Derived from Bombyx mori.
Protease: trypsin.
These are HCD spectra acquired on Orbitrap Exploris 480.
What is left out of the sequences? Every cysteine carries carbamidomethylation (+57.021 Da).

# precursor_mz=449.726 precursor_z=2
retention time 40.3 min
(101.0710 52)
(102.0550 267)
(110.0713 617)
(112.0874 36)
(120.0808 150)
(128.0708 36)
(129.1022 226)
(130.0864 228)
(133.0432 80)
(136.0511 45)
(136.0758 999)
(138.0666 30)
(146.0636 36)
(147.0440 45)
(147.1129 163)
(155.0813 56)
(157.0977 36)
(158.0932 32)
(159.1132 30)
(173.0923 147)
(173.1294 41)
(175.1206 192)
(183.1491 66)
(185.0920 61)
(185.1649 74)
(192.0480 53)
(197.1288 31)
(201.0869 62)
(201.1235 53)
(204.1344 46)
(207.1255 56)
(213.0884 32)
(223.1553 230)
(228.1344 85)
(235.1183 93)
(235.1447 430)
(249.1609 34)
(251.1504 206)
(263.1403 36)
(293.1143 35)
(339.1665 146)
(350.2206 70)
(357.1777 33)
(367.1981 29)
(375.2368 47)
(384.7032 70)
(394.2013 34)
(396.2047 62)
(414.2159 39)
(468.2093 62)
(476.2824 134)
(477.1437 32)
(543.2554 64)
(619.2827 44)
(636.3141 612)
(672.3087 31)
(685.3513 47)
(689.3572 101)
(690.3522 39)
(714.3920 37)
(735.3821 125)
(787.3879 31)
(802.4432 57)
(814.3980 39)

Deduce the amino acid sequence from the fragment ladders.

The neutral mass is 897.437 Da for the 2+ precursor at m/z 449.726.

y ladder as read from the C-terminus, with water plus a proton (19.018) as the base:
y1 175.1206: +156.1028 = R
y3 375.2368: +200.1162 = a gap that could be L/I + S, or T + V
y4 476.2824: +101.0456 = T
y5 636.3141: +160.0317 = C(+57.02)
y6 735.3821: +99.0680 = V
Step from the final y ion to the whole peptide (MH+): 163.06 = Y

Reading, N- to C-terminus: YVCT[200.1162 Da]R (unresolved stretches are given as masses).

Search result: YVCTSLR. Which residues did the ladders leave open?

- SL: calculated 200.116, observed 200.1162
Whole peptide: calculated 897.438 Da, measured 897.437.

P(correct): 0.99
Fragment ions:
m/z 175.1206: y1
m/z 375.2368: y3
m/z 476.2824: y4
m/z 636.3141: y5
m/z 735.3821: y6
m/z 263.1403: b2
m/z 158.0932: y1-NH3
m/z 619.2827: y5-NH3
m/z 235.1447: a2
m/z 112.0874: R-NH3 immonium
m/z 133.0432: C(cam) immonium
m/z 136.0758: Y immonium